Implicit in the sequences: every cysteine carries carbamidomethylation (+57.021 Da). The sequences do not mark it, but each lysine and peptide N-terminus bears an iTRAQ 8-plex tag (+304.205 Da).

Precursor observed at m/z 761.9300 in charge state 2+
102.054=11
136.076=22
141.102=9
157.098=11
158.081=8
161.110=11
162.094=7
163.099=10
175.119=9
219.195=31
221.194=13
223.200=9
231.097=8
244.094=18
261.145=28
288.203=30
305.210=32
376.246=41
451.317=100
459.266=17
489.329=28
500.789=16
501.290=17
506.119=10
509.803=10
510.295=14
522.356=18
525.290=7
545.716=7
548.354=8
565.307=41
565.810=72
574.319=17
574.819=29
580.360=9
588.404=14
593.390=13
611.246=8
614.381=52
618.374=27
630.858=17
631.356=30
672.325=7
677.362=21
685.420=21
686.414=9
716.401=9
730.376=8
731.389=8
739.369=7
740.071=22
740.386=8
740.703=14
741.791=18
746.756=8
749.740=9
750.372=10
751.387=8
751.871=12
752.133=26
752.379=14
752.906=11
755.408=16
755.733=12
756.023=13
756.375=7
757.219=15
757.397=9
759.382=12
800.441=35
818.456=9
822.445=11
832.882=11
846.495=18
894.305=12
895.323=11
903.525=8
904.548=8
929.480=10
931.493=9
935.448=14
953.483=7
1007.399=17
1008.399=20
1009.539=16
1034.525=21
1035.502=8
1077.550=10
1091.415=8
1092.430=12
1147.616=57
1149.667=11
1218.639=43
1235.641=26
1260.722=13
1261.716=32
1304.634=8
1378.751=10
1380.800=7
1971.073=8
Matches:
1. AIVEQ[+0.9840]YPELR: very strong
PTMs: deamidation on Q5
Formula: C62[13C]7H111N16[15N]O21
Calculated mass: 1521.8346 Da
Precursor mass error: +7.1 ppm
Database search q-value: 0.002
Protein: Coatomer subunit beta (COPbeta, B7FZV8)
Position in protein: 446-455
Taxon: Phaeodactylum tricornutum
Assignments: 102.054 is E immonium, 136.076 is Y immonium, 175.119 is y1, 288.203 is y2, 305.210 is whole tag, 376.246 is b1, 489.329 is b2, 565.307 is y9-18^2, 588.404 is b3, 677.362 is y5, 752.906 is precursor-18^2, 846.495 is b5, 935.448 is y7, 1009.539 is b6, 1034.525 is y8, 1147.616 is y9, 1218.639 is b8-17, 1235.641 is b8

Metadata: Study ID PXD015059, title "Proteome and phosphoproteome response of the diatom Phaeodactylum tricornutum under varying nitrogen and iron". The specimen is from Phaeodactylum tricornutum. Sample details: material: cells. For digestion, trypsin was used. Mass spectrometer: LTQ Orbitrap Velos.